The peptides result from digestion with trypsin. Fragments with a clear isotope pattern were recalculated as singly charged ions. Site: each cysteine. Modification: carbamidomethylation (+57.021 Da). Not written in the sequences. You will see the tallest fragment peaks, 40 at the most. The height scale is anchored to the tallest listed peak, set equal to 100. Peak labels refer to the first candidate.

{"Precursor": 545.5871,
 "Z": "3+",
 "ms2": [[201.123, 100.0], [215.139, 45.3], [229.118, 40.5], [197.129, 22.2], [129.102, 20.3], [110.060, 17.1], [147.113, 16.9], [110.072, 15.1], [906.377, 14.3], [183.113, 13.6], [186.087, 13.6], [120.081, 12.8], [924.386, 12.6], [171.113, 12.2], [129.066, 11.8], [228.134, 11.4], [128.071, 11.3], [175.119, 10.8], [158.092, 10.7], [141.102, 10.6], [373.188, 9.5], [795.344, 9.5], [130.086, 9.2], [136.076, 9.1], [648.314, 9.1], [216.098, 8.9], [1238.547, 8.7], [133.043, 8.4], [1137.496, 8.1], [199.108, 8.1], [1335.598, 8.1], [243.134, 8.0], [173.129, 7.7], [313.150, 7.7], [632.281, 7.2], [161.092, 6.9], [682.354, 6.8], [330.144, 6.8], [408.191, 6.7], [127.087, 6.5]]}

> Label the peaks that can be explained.
201.123 = a2, 229.118 = b2, 129.102 = y1-H2O, 147.113 = y1, 110.072 = immonium H, 906.377 = y7-H2O, 924.386 = y7, 171.113 = internal PT-CO, 795.344 = y6, 130.086 = y1-NH3, 136.076 = immonium Y, 216.098 = internal TN, 1238.547 = y10, 133.043 = immonium C(cam), 1137.496 = y9, 199.108 = internal PT, 1335.598 = y11, 313.150 = internal PTN, 632.281 = y5, 408.191 = y3

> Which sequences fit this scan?
DLAPTNVEYSHTCK
Conf.: 0.99

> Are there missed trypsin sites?
Missed sites: 0.

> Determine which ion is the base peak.
m/z: 201.123 | Ion: a2 | Description: the first 2 residues (DL), charge 1+, minus CO

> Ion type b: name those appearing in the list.
b2.

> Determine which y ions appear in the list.
y1, y3, y5, y6, y7, y9, y10 and y11.